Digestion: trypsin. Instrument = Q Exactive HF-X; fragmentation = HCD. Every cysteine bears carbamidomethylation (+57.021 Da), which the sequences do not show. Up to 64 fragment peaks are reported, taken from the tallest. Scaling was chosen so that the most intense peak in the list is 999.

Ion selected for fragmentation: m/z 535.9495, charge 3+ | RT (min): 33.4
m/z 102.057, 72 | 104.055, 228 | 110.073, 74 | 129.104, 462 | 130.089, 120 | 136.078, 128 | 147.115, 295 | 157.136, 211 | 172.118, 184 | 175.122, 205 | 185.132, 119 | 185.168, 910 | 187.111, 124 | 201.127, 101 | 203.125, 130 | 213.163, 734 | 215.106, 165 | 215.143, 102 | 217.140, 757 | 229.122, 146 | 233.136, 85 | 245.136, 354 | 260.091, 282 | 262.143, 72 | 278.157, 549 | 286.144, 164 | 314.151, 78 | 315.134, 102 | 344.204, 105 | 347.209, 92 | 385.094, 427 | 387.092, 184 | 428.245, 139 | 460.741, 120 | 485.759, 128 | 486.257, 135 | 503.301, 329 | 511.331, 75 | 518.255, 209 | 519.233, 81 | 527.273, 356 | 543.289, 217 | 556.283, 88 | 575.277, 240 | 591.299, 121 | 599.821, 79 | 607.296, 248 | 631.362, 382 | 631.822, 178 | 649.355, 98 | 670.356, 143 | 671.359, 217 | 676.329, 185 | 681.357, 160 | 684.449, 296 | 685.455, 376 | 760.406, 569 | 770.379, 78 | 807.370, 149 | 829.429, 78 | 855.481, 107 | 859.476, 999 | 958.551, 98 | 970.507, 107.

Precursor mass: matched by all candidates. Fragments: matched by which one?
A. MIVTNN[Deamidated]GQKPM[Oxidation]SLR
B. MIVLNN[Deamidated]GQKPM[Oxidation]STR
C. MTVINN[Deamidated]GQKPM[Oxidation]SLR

Answer B: MIVLNN[Deamidated]GQKPM[Oxidation]STR. Matches among the b and y ions: 5 for A, 9 for B and 1 for C.

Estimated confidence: highly likely
Labelled peaks:
| m/z | ion |
|---|---|
| 104.055 | immonium M |
| 175.122 | y(1) |
| 217.140 | a(2) |
| 245.136 | b(2) |
| 344.204 | b(3) |
| 460.741 | y(8)^2 |
| 486.257 | y(9)-64^2 |
| 518.255 | y(9)^2 |
| 575.277 | y(10)^2 |
| 599.821 | y(11)-64^2 |
| 607.296 | y(5) |
| 631.822 | y(11)^2 |
| 649.355 | y(12)-64^2 |
| 681.357 | y(12)^2 |